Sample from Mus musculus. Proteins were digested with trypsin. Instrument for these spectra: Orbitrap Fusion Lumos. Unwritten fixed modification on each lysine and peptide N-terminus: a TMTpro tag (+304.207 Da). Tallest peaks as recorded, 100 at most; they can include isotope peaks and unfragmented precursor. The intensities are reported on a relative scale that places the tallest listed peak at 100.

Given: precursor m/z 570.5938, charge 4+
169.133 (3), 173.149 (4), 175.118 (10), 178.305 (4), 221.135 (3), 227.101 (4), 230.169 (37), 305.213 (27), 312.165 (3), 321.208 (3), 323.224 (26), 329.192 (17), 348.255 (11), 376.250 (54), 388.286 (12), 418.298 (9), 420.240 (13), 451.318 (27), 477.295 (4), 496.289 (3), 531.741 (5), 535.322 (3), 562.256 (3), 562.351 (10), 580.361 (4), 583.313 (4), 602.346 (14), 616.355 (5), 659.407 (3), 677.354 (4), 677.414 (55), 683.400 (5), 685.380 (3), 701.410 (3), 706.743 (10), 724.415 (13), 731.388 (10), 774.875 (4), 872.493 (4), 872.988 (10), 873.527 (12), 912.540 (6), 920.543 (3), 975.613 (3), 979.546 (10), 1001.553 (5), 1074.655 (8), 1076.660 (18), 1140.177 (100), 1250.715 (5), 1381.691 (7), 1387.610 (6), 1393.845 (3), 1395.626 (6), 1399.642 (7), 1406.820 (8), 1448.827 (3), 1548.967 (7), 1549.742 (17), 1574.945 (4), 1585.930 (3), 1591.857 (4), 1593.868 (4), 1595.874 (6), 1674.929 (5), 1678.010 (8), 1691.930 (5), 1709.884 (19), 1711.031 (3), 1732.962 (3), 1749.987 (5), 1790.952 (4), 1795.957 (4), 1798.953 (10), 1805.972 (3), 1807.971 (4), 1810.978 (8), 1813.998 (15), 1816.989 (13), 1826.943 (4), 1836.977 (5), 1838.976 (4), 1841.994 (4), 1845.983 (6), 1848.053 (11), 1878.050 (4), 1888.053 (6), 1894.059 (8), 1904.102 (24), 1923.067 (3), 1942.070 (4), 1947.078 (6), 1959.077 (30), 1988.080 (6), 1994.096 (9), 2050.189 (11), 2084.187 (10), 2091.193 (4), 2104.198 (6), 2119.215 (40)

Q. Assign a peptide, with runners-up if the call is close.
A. APEESKRPVPEK [0.99]

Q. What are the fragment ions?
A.
y1 451.318
y2 580.361
y3 677.414
y5 873.527
y8 1548.967
y9 1678.010
y11 1904.102
b1 376.250
b3 602.346
b4 731.388
b6 1250.715
b7 1406.820
y2-H2O 562.351
y3-H2O 659.407
a1 348.255
parent++ 1140.177
intact tag 305.213